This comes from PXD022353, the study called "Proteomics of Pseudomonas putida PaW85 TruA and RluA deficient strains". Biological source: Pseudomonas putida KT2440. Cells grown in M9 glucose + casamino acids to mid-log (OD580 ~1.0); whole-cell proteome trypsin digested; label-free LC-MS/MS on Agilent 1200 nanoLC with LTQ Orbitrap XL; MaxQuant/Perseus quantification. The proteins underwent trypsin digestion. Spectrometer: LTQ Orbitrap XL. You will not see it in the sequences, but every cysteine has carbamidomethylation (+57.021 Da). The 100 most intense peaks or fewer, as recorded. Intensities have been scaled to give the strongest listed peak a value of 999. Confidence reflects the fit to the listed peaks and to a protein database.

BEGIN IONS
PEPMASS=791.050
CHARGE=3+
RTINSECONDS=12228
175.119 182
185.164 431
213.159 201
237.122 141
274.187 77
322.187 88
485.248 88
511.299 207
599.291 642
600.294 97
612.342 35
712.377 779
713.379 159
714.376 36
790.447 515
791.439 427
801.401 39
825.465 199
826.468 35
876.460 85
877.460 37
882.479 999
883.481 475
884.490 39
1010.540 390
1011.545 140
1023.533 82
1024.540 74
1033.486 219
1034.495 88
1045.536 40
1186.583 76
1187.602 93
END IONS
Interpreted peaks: [(175.119, "y1"), (322.187, "y2"), (485.248, "y3"), (599.291, "y4"), (712.377, "y5"), (825.465, "y6"), (882.479, "y7"), (1010.540, "y8"), (213.159, "b2"), (801.401, "b8"), (185.164, "a2"), (600.294, "y4 iso1"), (713.379, "y5 iso1"), (714.376, "y5 iso2"), (826.468, "y6 iso1"), (883.481, "y7 iso1"), (884.490, "y7 iso2"), (1011.545, "y8 iso1")]
Candidate: LVGSDETVADDASTQGLINYFR, 70%; else LVGSLEDSAEDGSTQGLINYFR, 15%; else IVGSLEDSAEDGSTQGLINYFR, 5%